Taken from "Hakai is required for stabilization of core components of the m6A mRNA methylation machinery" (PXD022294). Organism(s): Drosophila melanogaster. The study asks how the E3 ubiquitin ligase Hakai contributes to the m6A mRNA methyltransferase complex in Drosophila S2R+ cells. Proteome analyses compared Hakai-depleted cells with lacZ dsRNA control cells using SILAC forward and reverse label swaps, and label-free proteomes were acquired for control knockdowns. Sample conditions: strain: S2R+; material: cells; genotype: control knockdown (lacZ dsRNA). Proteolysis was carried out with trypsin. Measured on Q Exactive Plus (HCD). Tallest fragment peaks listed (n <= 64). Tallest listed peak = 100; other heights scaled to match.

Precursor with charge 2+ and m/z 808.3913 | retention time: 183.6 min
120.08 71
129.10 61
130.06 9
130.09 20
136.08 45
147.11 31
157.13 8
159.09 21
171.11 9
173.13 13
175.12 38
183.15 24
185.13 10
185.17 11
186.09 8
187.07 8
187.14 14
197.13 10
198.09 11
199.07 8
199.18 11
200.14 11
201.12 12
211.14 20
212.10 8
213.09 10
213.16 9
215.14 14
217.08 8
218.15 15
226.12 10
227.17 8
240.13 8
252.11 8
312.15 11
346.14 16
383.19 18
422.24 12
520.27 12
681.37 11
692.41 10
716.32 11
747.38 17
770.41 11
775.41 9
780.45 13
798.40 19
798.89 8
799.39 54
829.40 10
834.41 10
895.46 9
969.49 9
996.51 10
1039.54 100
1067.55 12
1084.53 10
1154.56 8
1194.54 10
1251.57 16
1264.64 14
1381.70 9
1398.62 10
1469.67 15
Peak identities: 147.11 is y1; 218.15 is y2; 422.24 is y4; 1194.54 is b9; 1251.57 is b10; 1398.62 is b11; 1469.67 is b12; 129.10 is y1-H2O; 130.09 is y1-NH3; 200.14 is y2-H2O; 201.12 is y2-NH3; 799.39 is prec-H2O^2+; 120.08 is imm F
Candidate: (ac)-FNLFREESEGFAK - unlikely
Measured neutral mass: 1614.768 Da